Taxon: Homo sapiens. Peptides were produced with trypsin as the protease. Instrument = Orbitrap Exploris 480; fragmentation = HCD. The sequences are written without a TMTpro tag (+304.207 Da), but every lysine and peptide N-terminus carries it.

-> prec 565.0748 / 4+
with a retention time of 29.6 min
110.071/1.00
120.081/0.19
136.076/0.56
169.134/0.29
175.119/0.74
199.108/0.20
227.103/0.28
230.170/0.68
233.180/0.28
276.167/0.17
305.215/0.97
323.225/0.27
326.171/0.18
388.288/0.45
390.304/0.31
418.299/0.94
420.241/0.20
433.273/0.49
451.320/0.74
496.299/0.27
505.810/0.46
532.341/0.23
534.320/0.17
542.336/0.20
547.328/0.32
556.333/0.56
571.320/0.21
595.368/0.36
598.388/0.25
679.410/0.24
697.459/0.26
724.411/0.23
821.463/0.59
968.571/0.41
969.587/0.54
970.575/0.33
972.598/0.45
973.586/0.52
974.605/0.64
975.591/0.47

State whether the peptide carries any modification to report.
Negative.

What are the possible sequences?
DTGKTPVEPEVAIHR, probability 99%

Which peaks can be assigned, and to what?
175.12: y1
496.30: y4
595.37: y5
724.41: y6
821.46: y7
420.24: b1
505.81: b4(2+)
556.33: b5(2+)
547.33: b5-H2O(2+)
326.17: internal PVE
110.07: imm. H
305.22: tag ion

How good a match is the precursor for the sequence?
The m/z calculates to 565.0754, so the error is -1.0 ppm.

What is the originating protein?
Small ribosomal subunit protein uS10 (RPS20, P60866), residues 5 to 19.

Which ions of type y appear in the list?
y1, y4, y5, y6 and y7.

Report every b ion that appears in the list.
b1, b4 and b5.